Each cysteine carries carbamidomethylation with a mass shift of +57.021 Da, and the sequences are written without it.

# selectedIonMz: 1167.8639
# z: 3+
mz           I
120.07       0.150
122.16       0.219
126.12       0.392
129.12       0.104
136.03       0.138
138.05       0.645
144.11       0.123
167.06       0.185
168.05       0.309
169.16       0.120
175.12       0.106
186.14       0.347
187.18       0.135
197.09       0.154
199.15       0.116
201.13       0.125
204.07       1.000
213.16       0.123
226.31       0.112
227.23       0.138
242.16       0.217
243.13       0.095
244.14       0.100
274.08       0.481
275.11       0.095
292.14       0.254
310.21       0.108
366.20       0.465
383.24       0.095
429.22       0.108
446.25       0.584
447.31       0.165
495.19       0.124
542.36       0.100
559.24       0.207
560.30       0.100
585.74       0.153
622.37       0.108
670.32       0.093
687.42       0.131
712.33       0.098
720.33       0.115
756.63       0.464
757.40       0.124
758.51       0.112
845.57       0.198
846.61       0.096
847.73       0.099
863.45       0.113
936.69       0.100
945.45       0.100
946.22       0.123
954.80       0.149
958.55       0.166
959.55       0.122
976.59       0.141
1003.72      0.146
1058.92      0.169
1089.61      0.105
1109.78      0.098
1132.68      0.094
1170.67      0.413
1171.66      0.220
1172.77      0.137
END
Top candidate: no confident match
Precursor neutral mass: 3500.570 Da

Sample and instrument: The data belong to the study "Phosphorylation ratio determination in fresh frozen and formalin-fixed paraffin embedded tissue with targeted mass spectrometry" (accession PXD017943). Organism(s): Homo sapiens. The sample: material: formalin-fixed paraffin-embedded brain tissue; clinical group: normal brain. The peptides were measured on Orbitrap Fusion Lumos. MS2 resolution: low (0.5 m/z tolerance).